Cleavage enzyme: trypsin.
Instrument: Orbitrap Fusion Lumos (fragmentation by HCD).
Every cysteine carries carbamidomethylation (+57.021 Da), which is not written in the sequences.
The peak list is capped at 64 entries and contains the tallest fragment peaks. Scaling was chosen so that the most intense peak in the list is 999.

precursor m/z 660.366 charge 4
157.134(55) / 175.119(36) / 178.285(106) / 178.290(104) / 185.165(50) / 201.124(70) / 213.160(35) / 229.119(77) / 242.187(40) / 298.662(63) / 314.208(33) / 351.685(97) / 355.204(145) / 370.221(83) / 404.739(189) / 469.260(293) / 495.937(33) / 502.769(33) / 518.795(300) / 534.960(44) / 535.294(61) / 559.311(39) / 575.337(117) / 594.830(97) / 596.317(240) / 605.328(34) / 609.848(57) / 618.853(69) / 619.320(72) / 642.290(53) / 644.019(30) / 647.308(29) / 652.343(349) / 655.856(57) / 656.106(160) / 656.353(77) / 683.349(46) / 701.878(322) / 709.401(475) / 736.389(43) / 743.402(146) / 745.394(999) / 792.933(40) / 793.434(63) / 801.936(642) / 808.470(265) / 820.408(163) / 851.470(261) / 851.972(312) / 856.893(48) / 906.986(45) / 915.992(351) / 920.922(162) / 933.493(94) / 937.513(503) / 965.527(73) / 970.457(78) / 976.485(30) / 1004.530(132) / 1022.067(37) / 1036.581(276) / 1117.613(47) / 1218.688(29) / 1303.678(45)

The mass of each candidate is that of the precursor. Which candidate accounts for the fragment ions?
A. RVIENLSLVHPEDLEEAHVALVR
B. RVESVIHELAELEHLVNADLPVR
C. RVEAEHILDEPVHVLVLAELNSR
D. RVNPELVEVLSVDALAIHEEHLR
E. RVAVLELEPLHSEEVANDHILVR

D, peptide RVNPELVEVLSVDALAIHEEHLR.

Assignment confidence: 99%
Identified fragments: 175.12 -> y1 +R, 683.35 -> y5, 820.41 -> y6 +H, 933.49 -> y7 +I, 1004.53 -> y8 +A, 502.77 -> y8^2+, 1117.61 -> y9 +L, 559.31 -> y9^2+, 594.83 -> y10^2+ +A, 1303.68 -> y11 +D, 652.34 -> y11^2+, 701.88 -> y12^2+ +V, 745.39 -> y13^2+ +S, 801.94 -> y14^2+ +L, 534.96 -> y14^3+, 851.47 -> y15^2+ +V, 915.99 -> y16^2+ +E, 965.53 -> y17^2+ +V, 644.02 -> y17^3+, 1022.07 -> y18^2+ +L, 370.22 -> b3 +RVN, 596.32 -> b5 +PE, 298.66 -> b5^2+, 709.40 -> b6 +L, 355.20 -> b6^2+, 808.47 -> b7 +V, 404.74 -> b7^2+, 937.51 -> b8 +E, 469.26 -> b8^2+, 1036.58 -> b9 +V, 518.80 -> b9^2+, 575.34 -> b10^2+ +L, 618.85 -> b11^2+ +S, 736.39 -> y13-H2O^2+, 792.93 -> y14-H2O^2+, 906.99 -> y16-H2O^2+, 1218.69 -> b11-H2O, 609.85 -> b11-H2O^2+, 656.11 -> precursor-NH3^4+, 185.17 -> internal LV-CO, 201.12 -> internal LS, 213.16 -> internal LV, 229.12 -> internal VE, 535.29 -> y14^3+ isotope, 656.35 -> precursor-NH3^4+ isotope, 793.43 -> y14-H2O^2+ isotope, 851.97 -> y15^2+ isotope